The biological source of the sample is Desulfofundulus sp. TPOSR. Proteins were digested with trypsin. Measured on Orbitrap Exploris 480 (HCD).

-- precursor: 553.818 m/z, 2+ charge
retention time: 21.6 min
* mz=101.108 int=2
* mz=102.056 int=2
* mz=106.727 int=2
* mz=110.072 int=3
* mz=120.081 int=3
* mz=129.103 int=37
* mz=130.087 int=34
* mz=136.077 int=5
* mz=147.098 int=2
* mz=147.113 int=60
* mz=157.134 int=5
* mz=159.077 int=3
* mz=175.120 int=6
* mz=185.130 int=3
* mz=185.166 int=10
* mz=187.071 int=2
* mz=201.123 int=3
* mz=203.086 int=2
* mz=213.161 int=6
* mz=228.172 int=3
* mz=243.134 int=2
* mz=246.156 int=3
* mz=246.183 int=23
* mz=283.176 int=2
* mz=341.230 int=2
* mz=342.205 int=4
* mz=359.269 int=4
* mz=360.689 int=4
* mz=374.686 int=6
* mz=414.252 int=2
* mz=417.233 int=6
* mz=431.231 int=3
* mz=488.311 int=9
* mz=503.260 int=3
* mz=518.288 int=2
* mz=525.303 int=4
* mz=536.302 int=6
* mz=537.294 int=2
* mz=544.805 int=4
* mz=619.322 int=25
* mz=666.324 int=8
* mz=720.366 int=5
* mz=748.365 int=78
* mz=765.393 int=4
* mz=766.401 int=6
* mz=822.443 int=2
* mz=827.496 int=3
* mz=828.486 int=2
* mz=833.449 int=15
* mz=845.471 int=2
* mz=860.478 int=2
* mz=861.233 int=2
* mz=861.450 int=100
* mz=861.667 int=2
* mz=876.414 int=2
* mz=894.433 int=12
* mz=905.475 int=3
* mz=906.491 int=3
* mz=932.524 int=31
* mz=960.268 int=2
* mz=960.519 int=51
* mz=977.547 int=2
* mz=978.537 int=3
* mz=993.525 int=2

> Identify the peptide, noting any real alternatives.
- ALRYDELVK: very high

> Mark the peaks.
147.113: y1
246.183: y2
359.269: y3
488.311: y4
766.401: y6
185.130: b2
341.230: b3
619.322: b5
748.365: b6
374.686: b6²⁺
861.450: b7
431.231: b7²⁺
960.519: b8
129.103: y1-H2O
130.087: y1-NH3
228.172: y2-H2O
905.475: y7-NH3
157.134: a2
720.366: a6
833.449: a7
932.524: a8
544.805: precursor-H2O²⁺
185.166: internal LV-CO
213.161: internal LV
243.134: internal EL
342.205: internal ELV
101.108: immonium K
102.056: immonium E
136.077: immonium Y

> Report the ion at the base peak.
That's b7 at m/z 861.450, in other words the first 7 residues (ALRYDEL), charge 1+.

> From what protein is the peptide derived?
Uncharacterized protein (SAMN02745219_01085, A0A1M6E0V1, Desulfofundulus thermosubterraneus), residues 389 to 397.

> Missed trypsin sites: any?
1 left uncut: after R3.

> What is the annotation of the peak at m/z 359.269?
m/z 359.269 is assigned as y3, that is, the last 3 residues (LVK), charge 1+.